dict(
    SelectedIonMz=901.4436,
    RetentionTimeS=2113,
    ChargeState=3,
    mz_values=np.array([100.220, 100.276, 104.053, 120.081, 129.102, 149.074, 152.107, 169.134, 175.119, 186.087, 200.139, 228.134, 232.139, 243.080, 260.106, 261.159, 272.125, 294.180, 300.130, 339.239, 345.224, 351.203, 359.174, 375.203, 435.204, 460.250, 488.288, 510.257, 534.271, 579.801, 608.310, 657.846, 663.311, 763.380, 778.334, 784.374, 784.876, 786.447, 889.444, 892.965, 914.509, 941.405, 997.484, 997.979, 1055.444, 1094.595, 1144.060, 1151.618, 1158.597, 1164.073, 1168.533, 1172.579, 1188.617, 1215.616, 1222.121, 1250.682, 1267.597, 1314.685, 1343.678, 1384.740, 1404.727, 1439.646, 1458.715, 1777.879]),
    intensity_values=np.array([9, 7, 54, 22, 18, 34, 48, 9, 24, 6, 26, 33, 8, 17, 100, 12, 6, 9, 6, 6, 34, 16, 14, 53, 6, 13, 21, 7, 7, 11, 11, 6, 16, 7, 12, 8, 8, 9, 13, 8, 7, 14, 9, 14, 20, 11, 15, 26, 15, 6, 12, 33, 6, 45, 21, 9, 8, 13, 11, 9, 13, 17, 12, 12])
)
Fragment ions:
104.053 imm. M
175.119 y1
243.080 b2-NH3
260.106 b2
272.125 internal GDV
339.239 internal PIK
351.203 internal GPK(cr)
359.174 b3
435.204 y3
510.257 internal PK(cr)SE
534.271 y4
663.311 y5
778.334 y6
784.374 y13(2+)
784.876 y13(2+)+i
889.444 y15(2+)
941.405 y7
997.484 y17(2+)
997.979 y17(2+)+i
1055.444 y8
1144.060 y19(2+)
1164.073 y20-NH3(2+)
1168.533 y9
1172.579 y20(2+)
1222.121 y21(2+)
1267.597 y10
1439.646 y12
1777.879 y15
First choice: MQVGPK(cr)SEPIKGDVLNYDEVMER
ID confidence: 99%
Molecular formula: C117H188N30O39S2 | Precursor error: -0.1 ppm | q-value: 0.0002 | Taxon: Escherichia coli | Order not shown by the fragments: M1-Q2, P5-K6, S7-E8, P9-I10, G12-D13, M21-E22

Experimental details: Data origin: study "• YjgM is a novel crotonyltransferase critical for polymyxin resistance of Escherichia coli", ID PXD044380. The sample analysed here came from Escherichia coli. The study asks whether lysine crotonylation occurs in Escherichia coli and how the crotonyltransferase YjgM affects polymyxin resistance through crotonylation of PmrA. Crotonylated peptides were enriched from whole-cell protein digests and analysed by LC-MS/MS. Only one wild-type run is deposited here. Whole-cell protein digested with trypsin; crotonyl-lysine peptides enriched with anti-crotonyl resin; nanoLC on a 15 cm C18 column with a 40 min gradient; NSI Q Exactive Plus MS/MS. Conditions of this sample: material: whole-cell protein; genotype: wild type; extract: crotonyl-lysine peptide enrichment. Peptides were produced with trypsin as the protease. Dissociation method: HCD.